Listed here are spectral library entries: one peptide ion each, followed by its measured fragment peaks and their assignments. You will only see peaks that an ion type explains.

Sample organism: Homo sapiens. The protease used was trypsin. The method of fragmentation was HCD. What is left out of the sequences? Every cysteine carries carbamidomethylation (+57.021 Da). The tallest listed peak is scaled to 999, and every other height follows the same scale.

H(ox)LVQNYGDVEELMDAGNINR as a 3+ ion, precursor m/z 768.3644
110.072 144 immonium H
136.076 205 immonium Y
175.120 252 y1+
201.124 94 internal VE-CO
229.119 127 internal VE
241.083 181 internal EE-H2O
247.076 79 internal MD
249.136 242 b2-H2O+
259.093 238 internal EE
267.147 182 b2+
272.136 210 y2-NH3+
285.157 70 internal GNI
289.163 412 y2+
336.120 89 internal YGD
402.248 173 y3+
494.276 64 b4+
499.264 72 y4-NH3+
516.292 230 y4+
556.289 67 y5-NH3+
573.313 867 y5+
608.319 131 b5+
627.324 85 y6-NH3+
644.350 999 y6+
742.353 98 y7-NH3+
759.378 936 y7+
771.385 99 b6+
890.418 502 y8+
925.414 108 b8-H2O+
943.429 378 b8+
1003.501 150 y9+
1024.491 92 b9-H2O+
1042.501 175 b9+
1132.544 70 y10+
1171.545 76 b10+
1300.581 145 b11+
Chance of being right: 99%

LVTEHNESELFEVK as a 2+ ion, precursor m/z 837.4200
102.056 178 immonium E
110.072 765 immonium H
120.081 850 immonium F
129.102 999 y1-H2O+
130.086 543 y1-NH3+
147.113 809 y1+
173.128 78 internal VT-CO
183.113 85 internal VT-H2O
185.165 509 a2+
201.124 159 internal VT
213.160 378 b2+
231.097 82 internal TE
244.093 77 internal NE
246.181 532 y2+
249.097 95 internal EH-H2O
252.110 129 internal HN
261.159 106 internal LF
267.109 99 internal EH
277.119 203 internal FE
296.196 107 b3-H2O+
357.214 169 y3-H2O+
368.156 108 internal TEH
375.223 97 y3+
381.152 85 internal EHN
390.204 78 internal ELF
522.297 158 y4+
552.314 92 a5+
580.311 132 b5+
616.302 139 y10++
694.347 94 b6+
731.346 75 y12++
823.392 123 b7+
851.445 104 y7+
980.500 104 y8+
1021.456 157 b9-H2O+
1039.470 317 b9+
1094.547 243 y9+
1152.554 278 b10+
1231.606 119 y10+
Chance of being right: 99%

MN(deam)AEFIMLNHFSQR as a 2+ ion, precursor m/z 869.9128
120.082 62 immonium F
175.121 100 y1+
201.089 143 internal AE
233.167 57 internal FI-CO
247.077 423 b2+
261.162 49 internal FI
303.180 43 y2+
318.115 674 b3+
348.158 55 internal AEF
390.213 192 y3+
419.163 41 a4+
429.147 48 b4-H2O+
430.131 173 b4-NH3+
447.158 999 b4+
451.239 41 y7++
516.760 114 y8++
537.283 221 y4+
573.300 84 y9++
577.203 50 b5-NH3+
594.228 513 b5+
646.838 111 y10++
674.343 258 y5+
707.312 243 b6+
711.364 48 y11++
746.875 40 y12++
771.358 59 y6-NH3+
788.385 481 y6+
838.350 41 b7+
884.445 40 y7-NH3+
901.471 473 y7+
1015.487 90 y8-NH3+
1032.513 881 y8+
1128.578 51 y9-NH3+
1145.599 443 y9+
1292.669 304 y10+
1421.715 73 y11+
Chance of being right: 99%